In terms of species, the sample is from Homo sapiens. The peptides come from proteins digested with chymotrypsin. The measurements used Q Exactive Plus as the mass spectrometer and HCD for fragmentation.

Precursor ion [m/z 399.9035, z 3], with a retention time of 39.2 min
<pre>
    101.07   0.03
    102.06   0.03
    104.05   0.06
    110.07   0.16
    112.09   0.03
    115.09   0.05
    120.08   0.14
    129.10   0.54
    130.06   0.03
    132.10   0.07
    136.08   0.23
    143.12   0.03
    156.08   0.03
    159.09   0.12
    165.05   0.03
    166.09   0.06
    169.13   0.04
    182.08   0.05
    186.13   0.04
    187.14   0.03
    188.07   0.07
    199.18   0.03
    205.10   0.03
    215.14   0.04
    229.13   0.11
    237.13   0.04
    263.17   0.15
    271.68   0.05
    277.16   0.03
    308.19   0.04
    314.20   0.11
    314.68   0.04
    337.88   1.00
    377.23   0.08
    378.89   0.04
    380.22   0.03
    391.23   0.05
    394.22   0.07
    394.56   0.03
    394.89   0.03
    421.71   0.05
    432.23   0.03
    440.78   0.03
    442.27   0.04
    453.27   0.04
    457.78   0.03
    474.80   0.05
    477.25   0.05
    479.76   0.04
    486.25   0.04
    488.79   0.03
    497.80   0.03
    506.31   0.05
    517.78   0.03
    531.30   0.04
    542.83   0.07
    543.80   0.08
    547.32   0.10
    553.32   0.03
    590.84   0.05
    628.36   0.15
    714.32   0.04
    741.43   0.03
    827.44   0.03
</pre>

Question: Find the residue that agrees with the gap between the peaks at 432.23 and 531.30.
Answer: Delta = 99.07; match: valine (V) (residue mass 99.07).

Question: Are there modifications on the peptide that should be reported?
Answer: Negative.

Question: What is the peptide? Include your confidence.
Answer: SGRRLPVRAW [99%]

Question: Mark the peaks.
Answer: {"205.10": "y1", "432.23": "y3", "531.30": "y4", "628.36": "y5", "314.68": "y5^2", "741.43": "y6", "229.13": "b4^2", "547.32": "y9-NH3^2", "553.32": "b5-NH3", "277.16": "b5-NH3^2", "453.27": "b8-NH3^2", "488.79": "b9-NH3^2", "394.22": "p-NH3^3", "112.09": "imm(R-NH3)", "159.09": "imm(W)"}

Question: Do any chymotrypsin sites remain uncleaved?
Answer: None present.

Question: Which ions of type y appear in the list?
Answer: y1, y3, y4, y5 and y6.